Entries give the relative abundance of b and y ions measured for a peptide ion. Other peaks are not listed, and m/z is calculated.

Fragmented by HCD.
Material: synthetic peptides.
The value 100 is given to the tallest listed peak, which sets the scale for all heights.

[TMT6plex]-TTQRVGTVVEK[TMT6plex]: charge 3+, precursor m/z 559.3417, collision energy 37
302.697 6 y3^2+
331.218 17 b1
358.716 39 b4^2+
376.276 80 y1
408.250 5 b5^2+
432.266 18 b2
436.761 9 b6^2+
487.285 12 b7^2+
505.318 97 y2
536.819 20 b8^2+
560.324 19 b3
586.353 18 b9^2+
604.387 100 y3
622.880 6 y9^2+
650.875 34 b10^2+
673.404 17 y10^2+
703.455 27 y4
804.503 9 y5
861.524 24 y6
960.593 16 y7

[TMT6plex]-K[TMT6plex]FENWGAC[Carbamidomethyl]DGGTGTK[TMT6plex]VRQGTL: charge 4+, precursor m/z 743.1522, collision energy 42
132.102 8 y1
233.150 7 y2
294.218 32 b1^2+
367.752 19 b2^2+
432.273 79 b3^2+
489.295 100 b4^2+
515.832 5 y7^2+
574.331 24 y5
582.334 29 b5^2+
587.428 32 b1
594.867 12 y9^2+
610.845 72 b6^2+
645.391 9 y10^2+
646.364 38 b7^2+
673.399 15 y6
673.901 3 y11^2+
702.412 57 y12^2+
726.379 8 b8^2+
734.497 9 b2
759.925 9 y13^2+
766.403 4 b15^3+
783.892 24 b9^2+
812.403 6 b10^2+
839.941 8 y14^2+
840.914 7 b11^2+
863.539 12 b3
875.459 5 y15^2+
903.970 14 y16^2+
977.582 29 b4
997.010 5 y17^2+
1291.720 5 b7
1403.817 10 y12

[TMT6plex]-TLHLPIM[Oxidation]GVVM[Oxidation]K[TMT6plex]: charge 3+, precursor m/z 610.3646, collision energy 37
262.159 1 y2^2+
291.184 42 b3^2+
311.693 5 y3^2+
331.218 8 b1
347.726 39 b4^2+
376.276 22 y1
396.252 22 b5^2+
444.302 37 b2
452.795 16 b6^2+
463.256 3 y6^2+
523.311 25 y2
526.312 12 b7^2+
554.823 17 b8^2+
568.324 6 y8^2+
581.361 100 b3
604.357 7 b9^2+
622.380 31 y3
653.891 1 b10^2+
694.445 67 b4
721.448 4 y4
778.469 16 y5
791.498 2 b5
904.582 4 b6
925.505 6 y6
1038.589 1 y7

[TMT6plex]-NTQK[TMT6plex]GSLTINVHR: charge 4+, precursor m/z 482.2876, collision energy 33
156.593 3 y2^2+
175.119 27 y1
206.127 4 y3^2+
263.148 9 y4^2+
312.178 26 y2
319.690 7 y5^2+
344.213 5 b1
370.214 7 y6^2+
411.246 26 y3
445.261 6 b2
451.944 2 y10^3+
465.792 31 b4^2+
494.303 29 b5^2+
525.289 100 y4
528.312 3 y12^3+
537.819 91 b6^2+
573.319 2 b3
584.677 2 b12^3+
594.361 73 b7^2+
638.373 32 y5
644.885 91 b8^2+
677.412 3 y10^2+
701.427 10 b9^2+
739.421 24 y6
741.441 2 y11^2+
758.448 14 b10^2+
852.505 2 y7

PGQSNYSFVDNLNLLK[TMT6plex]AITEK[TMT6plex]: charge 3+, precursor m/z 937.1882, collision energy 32
155.081 8 b2
283.140 54 b3
370.172 19 b4
376.276 28 y1
484.215 18 b5
505.318 14 y2
574.376 30 y6^2+
606.366 38 y3
630.918 20 y7^2+
647.278 25 b6
687.460 15 y8^2+
719.450 25 y4
734.310 7 b7
744.482 34 y9^2+
790.487 38 y5
801.024 19 y10^2+
858.045 53 y11^2+
881.379 6 b8
915.559 69 y12^2+
965.093 58 y13^2+
1010.539 8 b16^2+
1038.627 45 y14^2+
1046.057 5 b17^2+
1082.143 100 y15^2+
1095.474 8 b10
1102.599 5 b18^2+
1147.745 9 y6
1163.675 31 y16^2+
1220.696 17 y17^2+
1264.212 22 y18^2+
1328.242 8 y19^2+
1356.752 6 y20^2+

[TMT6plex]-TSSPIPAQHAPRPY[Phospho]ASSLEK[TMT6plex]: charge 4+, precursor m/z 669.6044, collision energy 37
331.218 4 b1
376.276 32 y1
418.250 5 b2
505.282 100 b3
555.617 4 y12^3+
574.817 7 b9^2+
602.297 9 y8^2+
610.335 5 b10^2+
618.402 8 y3
621.982 3 y14^3+
654.333 33 y15^3+
680.347 6 y9^2+
705.434 5 y4
715.419 77 b5
728.874 49 y10^2+
764.392 26 y11^2+
832.922 29 y12^2+
883.509 9 b7
932.469 27 y14^2+
942.472 4 b15^2+
980.996 65 y15^2+
1011.567 9 b8
1029.504 3 b17^2+
1203.586 9 y8

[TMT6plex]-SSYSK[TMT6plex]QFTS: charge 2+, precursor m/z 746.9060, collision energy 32
317.202 30 b1
404.234 27 b2
506.297 27 b5^2+
567.298 27 b3
570.327 91 b6^2+
643.861 100 b7^2+
654.330 16 b4
694.385 84 b8^2+
839.482 21 y5
926.514 26 y6
1089.578 17 y7
1176.610 33 y8

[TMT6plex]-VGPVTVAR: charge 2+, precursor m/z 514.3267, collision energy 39
175.119 100 y1
246.156 8 y2
329.239 49 b1
345.224 6 y3
386.260 37 b2
446.272 6 y4
483.313 4 b3
545.341 2 y5
582.381 35 b4
642.393 17 y6
683.429 61 b5
699.415 73 y7
782.497 25 b6
853.534 19 b7